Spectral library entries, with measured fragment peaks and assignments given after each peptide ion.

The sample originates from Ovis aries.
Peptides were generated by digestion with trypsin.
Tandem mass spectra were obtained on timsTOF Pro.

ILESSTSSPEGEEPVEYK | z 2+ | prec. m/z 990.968
310.180 203 y2
356.221 262 b3
387.150 70
410.180 74
422.211 113
422.622 73
432.165 69
439.218 252 y3
443.249 192 b4
468.244 109
503.295 68
509.238 118
512.272 68 b5-H2O
525.188 89
530.283 88 b5
568.308 80
594.247 81
605.273 83
613.316 299 b6-H2O
631.325 266 b6
632.293 87 y11^2
635.338 643 y5
642.241 89
655.327 98
656.287 92
656.692 75
682.347 109
700.348 109 b7-H2O
703.350 90
718.363 95 b7
720.366 84
733.279 87
751.358 84
764.389 156 y6
769.371 258
787.379 225 b8-H2O
805.397 127 b8
807.384 88
813.380 86
867.468 70
877.882 151 y16^2
878.384 212 y16^2 isotope
922.460 73
933.414 69 y8-NH3
935.935 69
950.451 98 y8
972.958 260
981.950 90 prec-H2O^2
982.452 166 prec-NH3^2
983.967 95
1032.491 71
1176.543 999 y10
1217.571 144 b12
1263.574 505 y11
1264.602 142
1265.589 102
1316.565 73
1332.570 86 y12-H2O
1346.605 144 b13
1347.626 83
1350.601 149 y12
1451.650 73 y13
1452.676 80
1453.669 84
Posterior probability: 0.99

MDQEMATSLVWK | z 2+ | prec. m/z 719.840
218.516 163
241.096 201
244.093 231 int(DQ)
247.076 231 b2
333.192 838 y2
347.144 117 a3
356.107 193
357.124 265 b3-H2O
371.139 121
372.120 257
373.134 324 int(DQE)
373.210 113 int(ATSL)
375.134 820 b3
401.131 231
413.146 131
432.254 400 y3
443.163 173
475.252 131
475.303 149
486.170 123 b4-H2O
486.703 141
487.153 217 b4-NH3
504.175 649 b4
519.237 121
524.193 149
534.168 133
542.188 247
545.338 292 y4
552.036 139
552.267 163
559.216 356
575.221 257
584.314 137
584.741 125
584.799 444
587.798 191 y10-H2O^2
588.308 338
588.803 352
591.294 163
595.222 155
596.808 279 y10^2
628.285 153
632.384 432 y5
633.374 159
635.805 115
639.334 167
639.817 227
645.807 139 y11-NH3^2
648.315 181
651.390 117
658.252 181
662.808 199
705.846 133
711.341 151
711.824 237
733.427 750 y6
804.457 810 y7
805.473 509
935.501 999 y8
1048.566 123
1064.548 838 y9
1175.557 309 y10-NH3
1192.590 161 y10
1307.655 113 y11
Posterior probability: 0.99